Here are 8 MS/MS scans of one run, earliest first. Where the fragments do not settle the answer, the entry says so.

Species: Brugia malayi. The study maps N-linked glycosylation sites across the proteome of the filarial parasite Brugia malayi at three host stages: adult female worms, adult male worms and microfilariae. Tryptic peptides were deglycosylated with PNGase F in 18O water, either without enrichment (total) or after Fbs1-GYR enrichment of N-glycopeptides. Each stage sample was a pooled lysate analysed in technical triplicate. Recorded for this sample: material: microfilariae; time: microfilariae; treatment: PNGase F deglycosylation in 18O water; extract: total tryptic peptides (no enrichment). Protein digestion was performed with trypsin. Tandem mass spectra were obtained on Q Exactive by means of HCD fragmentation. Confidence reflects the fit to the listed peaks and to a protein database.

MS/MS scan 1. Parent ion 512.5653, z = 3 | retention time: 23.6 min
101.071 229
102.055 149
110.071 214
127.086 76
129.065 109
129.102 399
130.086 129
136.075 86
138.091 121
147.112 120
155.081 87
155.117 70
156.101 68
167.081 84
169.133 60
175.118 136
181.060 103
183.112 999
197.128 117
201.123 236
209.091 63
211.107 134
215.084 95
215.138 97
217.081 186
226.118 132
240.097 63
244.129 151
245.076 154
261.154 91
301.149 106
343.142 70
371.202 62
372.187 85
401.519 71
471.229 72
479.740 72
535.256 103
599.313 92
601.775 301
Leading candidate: no peptide assigned
Observed mass: 1534.674 Da

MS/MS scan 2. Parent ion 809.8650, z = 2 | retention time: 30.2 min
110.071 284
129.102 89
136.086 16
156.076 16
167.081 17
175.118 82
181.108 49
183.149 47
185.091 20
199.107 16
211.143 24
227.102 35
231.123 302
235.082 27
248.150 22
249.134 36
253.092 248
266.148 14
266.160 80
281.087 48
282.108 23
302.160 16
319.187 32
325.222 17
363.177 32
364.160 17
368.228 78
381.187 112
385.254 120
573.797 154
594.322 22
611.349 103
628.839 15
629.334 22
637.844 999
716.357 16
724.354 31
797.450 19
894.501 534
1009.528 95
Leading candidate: none found
Observed mass: 1617.715 Da

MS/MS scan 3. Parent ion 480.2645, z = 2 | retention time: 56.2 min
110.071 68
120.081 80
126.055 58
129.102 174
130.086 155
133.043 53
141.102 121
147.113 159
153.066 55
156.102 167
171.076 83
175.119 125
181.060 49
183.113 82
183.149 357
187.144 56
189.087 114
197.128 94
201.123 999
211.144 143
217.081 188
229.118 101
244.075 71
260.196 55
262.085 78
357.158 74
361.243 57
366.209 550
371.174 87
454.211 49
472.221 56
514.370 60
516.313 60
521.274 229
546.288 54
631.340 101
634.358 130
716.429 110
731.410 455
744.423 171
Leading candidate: DIPIC(+57.02)TLK
Confidence: firm, 98%
Monoisotopic mass: 958.5158 Da; Explained intensity: 66%; Bond coverage: 6 of 7; Observed mass: 958.514 Da
Matched peaks: 201.123 a2, 366.209 y6++, 731.410 y6, 183.149 int. IP-CO, 521.274 y4, 129.102 y1-H2O, 147.113 y1, 130.086 y1-NH3, 211.144 int. IP, 634.358 y5, 229.118 b2, 371.174 int. PIC(+57.02), 262.085 int. C(+57.02)T, 244.075 int. C(+57.02)T-H2O, 361.243 y3, 472.221 int. PIC(+57.02)T, 260.196 y2, 133.043 immonium C(cam)

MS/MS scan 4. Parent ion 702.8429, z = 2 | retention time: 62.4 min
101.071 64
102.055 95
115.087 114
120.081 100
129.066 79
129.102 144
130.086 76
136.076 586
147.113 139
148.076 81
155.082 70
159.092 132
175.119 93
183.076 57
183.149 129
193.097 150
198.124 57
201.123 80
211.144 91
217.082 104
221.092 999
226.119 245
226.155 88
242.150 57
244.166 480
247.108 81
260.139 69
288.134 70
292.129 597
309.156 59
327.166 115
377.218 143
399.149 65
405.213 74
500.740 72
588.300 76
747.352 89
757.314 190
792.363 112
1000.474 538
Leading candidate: no peptide assigned
Observed mass: 1403.671 Da

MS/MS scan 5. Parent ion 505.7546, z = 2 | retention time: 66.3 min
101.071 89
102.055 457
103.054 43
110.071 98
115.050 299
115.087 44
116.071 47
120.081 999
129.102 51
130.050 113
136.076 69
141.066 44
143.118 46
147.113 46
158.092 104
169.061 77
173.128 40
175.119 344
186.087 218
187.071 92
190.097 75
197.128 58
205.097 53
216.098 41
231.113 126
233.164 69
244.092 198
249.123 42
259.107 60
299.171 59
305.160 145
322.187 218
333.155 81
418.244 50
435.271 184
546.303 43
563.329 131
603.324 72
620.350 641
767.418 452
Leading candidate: unknown
Observed mass: 1009.495 Da

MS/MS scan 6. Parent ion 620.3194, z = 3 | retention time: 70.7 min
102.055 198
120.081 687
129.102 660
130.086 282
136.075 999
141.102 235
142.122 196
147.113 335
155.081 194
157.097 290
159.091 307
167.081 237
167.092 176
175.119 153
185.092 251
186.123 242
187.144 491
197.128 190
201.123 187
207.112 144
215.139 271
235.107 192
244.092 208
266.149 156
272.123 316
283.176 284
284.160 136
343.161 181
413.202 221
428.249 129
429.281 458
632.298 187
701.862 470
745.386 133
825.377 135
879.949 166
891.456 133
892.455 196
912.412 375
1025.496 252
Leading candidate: no confident match
Observed mass: 1857.936 Da

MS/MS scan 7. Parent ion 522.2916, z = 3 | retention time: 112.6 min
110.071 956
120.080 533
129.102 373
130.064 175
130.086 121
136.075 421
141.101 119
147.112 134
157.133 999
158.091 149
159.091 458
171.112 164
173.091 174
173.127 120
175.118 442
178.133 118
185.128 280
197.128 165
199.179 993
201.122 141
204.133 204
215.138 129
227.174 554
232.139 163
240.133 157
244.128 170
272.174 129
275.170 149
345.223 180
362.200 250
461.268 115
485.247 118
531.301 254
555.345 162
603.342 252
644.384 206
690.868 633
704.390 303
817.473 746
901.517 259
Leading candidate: INAIAIFFAQNSAGK
Confidence: tentative, 50%
Observed mass: 1563.853 Da
Matched peaks: 120.080 immonium F, 129.102 y1-H2O, 362.200 y4, 204.133 y2, 173.091 y4-NH3++, 275.170 y3, 147.112 y1, 130.086 y1-NH3, 485.247 y9++

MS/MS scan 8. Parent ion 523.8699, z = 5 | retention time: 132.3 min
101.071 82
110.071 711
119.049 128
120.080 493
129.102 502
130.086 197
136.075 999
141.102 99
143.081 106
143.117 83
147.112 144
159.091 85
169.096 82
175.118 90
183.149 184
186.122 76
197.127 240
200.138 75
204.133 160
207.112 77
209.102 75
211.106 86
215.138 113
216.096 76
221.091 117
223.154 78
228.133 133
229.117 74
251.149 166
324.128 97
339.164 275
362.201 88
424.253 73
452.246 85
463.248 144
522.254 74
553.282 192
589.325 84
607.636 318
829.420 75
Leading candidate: ELNLDPIYGVNTHLHADHITGTGK
Confidence: good, 90%
Monoisotopic mass: 2614.3140 Da; Explained intensity: 71%; Bond coverage: 6 of 23; From protein: Persulfide dioxygenase ETHE1, mitochondrial (bma-ethe-1, A0A0K0J6E1); Observed mass: 2614.313 Da
Matched peaks: 136.075 immonium Y, 110.071 immonium H, 129.102 y1-H2O, 607.636 y17+++, 339.164 b3-H2O, 130.086 y1-NH3, 553.282 y16+++, 251.149 int. HL, 204.133 y2, 463.248 y5, 147.112 y1, 228.133 int. LN, 221.091 int. YG, 215.138 a2, 324.128 int. HAD, 362.201 y4, 452.246 b4-H2O, 223.154 int. HL-CO, 216.096 int. NT, 186.122 y2-H2O, 200.138 int. LN-CO, 829.420 y16++, 209.102 int. HA, 229.117 int. LD